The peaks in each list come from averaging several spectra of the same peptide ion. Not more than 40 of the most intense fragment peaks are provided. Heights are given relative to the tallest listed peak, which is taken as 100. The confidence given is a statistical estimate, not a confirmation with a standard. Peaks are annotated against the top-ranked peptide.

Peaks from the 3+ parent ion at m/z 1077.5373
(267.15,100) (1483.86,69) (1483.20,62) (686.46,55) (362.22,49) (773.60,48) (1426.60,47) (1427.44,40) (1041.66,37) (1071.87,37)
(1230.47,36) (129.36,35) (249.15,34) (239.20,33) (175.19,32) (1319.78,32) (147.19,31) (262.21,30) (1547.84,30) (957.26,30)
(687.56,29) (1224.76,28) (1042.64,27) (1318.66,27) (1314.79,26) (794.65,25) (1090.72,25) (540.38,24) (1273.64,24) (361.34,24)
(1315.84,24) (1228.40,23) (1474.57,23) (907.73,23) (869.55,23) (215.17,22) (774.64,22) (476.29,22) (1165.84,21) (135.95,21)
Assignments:
mz,ion
147.19,y1
262.21,y2
361.34,y3
476.29,y4
686.46,y6
773.60,y7
1318.66,y12
1426.60,y25(2+)
1483.20,y26(2+)
267.15,b2
794.65,b13(2+)
907.73,b15(2+)
957.26,b16(2+)
1165.84,b20(2+)
249.15,b2-H2O
362.22,b3-H2O
239.20,a2
540.38,a5
1071.87,precursor-H2O(3+)
135.95,imm. Y
687.56,y6 M+1
774.64,y7 M+1
Likeliest peptide: HELGMNYNFIRPDLIVGSC[Carbamidomethyl]LQSPLDVDK (probable, 90%)
Formula: C142H224N38O44S2
Calculated mass: 3229.5900 Da
Intensity explained: 59%
Bond coverage: 12 of 27

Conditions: The sample was sourced from Zea mays. The technique used to fragment the peptides was HCD. The fragment scans are low resolution (about ±0.5 m/z).